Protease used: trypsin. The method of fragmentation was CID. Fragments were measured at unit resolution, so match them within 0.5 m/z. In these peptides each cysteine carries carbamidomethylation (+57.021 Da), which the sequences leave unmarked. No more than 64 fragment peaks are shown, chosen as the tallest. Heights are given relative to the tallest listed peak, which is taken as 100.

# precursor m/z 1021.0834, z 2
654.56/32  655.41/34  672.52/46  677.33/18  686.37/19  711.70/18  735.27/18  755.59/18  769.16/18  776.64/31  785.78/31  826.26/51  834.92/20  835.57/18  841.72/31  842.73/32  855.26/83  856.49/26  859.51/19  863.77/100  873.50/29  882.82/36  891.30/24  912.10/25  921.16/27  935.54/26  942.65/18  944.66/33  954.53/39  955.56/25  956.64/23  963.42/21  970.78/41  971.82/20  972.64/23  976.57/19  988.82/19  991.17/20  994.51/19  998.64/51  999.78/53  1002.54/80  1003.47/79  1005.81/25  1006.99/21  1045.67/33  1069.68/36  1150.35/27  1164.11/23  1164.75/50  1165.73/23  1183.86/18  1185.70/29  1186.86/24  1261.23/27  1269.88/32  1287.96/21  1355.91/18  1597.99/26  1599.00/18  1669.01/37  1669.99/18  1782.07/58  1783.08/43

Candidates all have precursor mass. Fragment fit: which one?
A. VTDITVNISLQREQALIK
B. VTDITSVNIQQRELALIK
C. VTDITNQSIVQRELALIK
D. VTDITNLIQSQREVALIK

Best fit: C
The number of matched b and y ions is 11 for A, 12 for B, 15 for C and 11 for D.

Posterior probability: 0.99
Peak assignments: y6 = 686.37; b7-NH3 = 755.59; y7 = 842.73; b8 = 859.51; y15++ = 863.77; y16++ = 921.16; b9-H2O = 954.53; y8 = 970.78; b9 = 972.64; y9 = 1069.68; y11 = 1269.88; b12 = 1355.91; b14 = 1597.99; b14 M+1 = 1599.00; b15 = 1669.01; b15 M+1 = 1669.99; b16 = 1782.07; b16 M+1 = 1783.08